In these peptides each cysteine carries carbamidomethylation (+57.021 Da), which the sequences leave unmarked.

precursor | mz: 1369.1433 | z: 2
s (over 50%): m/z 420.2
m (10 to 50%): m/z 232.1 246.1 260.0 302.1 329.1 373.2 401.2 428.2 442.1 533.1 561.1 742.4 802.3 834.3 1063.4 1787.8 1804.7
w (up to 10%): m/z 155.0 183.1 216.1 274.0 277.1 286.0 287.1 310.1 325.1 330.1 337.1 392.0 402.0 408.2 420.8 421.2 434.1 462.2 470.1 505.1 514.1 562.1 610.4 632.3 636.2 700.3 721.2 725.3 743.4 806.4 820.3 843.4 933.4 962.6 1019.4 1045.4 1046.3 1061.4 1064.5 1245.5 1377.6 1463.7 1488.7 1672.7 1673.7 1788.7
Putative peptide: CVCLPGFVPSDKPNYCTPLNTALN
Assignment confidence: 0.90
Modified residues: only the fixed ones; Theoretical neutral mass: 2736.2710 Da; Precursor error: +0.4 ppm; Bond coverage: 9 of 23; Termini: one end was not made by the enzyme; Order taken from the database: C1-V2, P5-F7, P9-K12, P13-C16, P18-A22, L23-N24
Ions assigned: y2 (246.1) | y7 (742.4) | y8 (843.4) | y12 (1377.6) | y16 (1804.7) | b2 (260.0) | b3 (420.2) | b4 (533.1) | b7 (834.3) | b8 (933.4) | y4-NH3 (401.2) | y7-NH3 (725.3) | y13-NH3 (1488.7) | y16-NH3 (1787.8) | a2 (232.1) | a3 (392.0) | a4 (505.1) | a7 (806.4) | y7 isotope (743.4) | y16-NH3 isotope (1788.7)

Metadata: Peptides were generated by digestion with trypsin. The spectra were recorded with HCD fragmentation. Low-resolution MS/MS; allow 0.5 m/z on fragment masses.